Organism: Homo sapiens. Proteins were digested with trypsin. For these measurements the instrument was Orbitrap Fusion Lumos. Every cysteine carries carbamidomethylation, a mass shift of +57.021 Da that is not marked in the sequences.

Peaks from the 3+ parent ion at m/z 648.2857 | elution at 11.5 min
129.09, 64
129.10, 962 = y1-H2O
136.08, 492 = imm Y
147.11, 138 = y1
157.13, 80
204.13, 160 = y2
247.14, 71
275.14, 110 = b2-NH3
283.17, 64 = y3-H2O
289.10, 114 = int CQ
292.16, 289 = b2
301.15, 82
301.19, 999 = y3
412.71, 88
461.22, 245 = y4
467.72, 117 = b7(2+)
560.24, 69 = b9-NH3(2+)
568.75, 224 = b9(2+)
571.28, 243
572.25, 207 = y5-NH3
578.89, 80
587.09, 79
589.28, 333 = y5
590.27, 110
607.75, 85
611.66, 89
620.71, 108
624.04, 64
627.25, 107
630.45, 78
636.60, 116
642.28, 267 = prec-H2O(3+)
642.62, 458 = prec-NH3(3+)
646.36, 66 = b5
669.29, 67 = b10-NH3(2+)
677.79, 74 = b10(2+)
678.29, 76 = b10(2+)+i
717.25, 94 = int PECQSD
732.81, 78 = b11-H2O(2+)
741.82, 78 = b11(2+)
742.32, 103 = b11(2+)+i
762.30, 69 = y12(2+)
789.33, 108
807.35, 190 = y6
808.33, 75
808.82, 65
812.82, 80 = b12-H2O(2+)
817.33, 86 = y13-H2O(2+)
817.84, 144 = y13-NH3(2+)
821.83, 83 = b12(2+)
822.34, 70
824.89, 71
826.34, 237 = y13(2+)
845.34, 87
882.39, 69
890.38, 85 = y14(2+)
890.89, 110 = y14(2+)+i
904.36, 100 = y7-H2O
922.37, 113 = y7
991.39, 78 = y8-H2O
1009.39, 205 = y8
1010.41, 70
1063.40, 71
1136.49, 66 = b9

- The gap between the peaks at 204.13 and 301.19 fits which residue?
  A difference of 97.06 is observed; it matches proline (P), residue mass 97.05.

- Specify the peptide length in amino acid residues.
  Residues: 15.

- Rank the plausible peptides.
  YKKPECQSDW[+31.9898]QCPGK (prob. 0.90)

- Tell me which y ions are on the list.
  y1, y2, y3, y4, y5, y6, y7, y8, y12, y13 and y14.

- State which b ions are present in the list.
  b2, b5, b7, b9, b10, b11 and b12.

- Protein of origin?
  Antileukoproteinase (SLPI, P03973), residues 46 to 60.